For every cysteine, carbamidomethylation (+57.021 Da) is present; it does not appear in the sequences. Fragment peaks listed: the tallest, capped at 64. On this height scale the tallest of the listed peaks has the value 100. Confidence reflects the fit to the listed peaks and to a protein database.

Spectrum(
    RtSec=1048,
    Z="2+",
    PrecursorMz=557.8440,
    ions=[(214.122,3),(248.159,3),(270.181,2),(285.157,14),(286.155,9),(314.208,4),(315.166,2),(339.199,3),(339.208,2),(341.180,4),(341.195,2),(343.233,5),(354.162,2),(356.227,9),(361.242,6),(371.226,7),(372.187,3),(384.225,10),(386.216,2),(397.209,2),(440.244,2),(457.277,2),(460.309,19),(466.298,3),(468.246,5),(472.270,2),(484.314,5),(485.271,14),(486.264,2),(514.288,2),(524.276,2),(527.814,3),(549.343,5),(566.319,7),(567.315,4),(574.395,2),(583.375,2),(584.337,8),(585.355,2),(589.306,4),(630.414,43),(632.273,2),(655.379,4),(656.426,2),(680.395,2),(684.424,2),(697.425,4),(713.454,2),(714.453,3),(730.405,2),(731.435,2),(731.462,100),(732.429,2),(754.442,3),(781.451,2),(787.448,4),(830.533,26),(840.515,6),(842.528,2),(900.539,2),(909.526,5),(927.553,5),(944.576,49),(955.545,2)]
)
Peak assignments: 248.159 y2 +TK, 361.242 y3 +L, 460.309 y4 +V, 630.414 y6 +GI, 731.462 y7 +T, 830.533 y8 +V, 944.576 y9 +N, 285.157 b3 +AVN, 384.225 b4 +V, 485.271 b5 +T, 655.379 b7 +GI, 754.442 b8 +V, 343.233 y3-H2O, 713.454 y7-H2O, 927.553 y9-NH3, 468.246 b5-NH3, 524.276 b6-H2O, 356.227 a4, 457.277 a5, 270.181 int. GIV, 314.208 int. VLT, 315.166 int. NVT, 371.226 int. VTGI, 372.187 int. NVTG
Leading candidate: AVNVTGIVLTK [near certain, 99%]
Modified residues: none | Calculated mass: 1113.6758 Da | Share of listed intensity explained: 73% | Cleavages seen: 7 of 10 | Source protein: Signal recognition particle protein (ffh, B2UPS9) | Position in protein: 237-247 | Species: Akkermansia muciniphila | Order not shown by the fragments: A1-V2, G6-I7, T10-K11

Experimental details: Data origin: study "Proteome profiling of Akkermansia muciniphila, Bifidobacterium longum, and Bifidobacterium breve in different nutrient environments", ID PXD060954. The origin of the sample is Akkermansia muciniphila ATCC BAA-835. Recorded for this sample: strain: ATCC BAA-835; treatment: monoculture; medium: BHI base medium; material: cell pellet; time: 24 h. Protease used: trypsin. Instrument used: timsTOF Pro.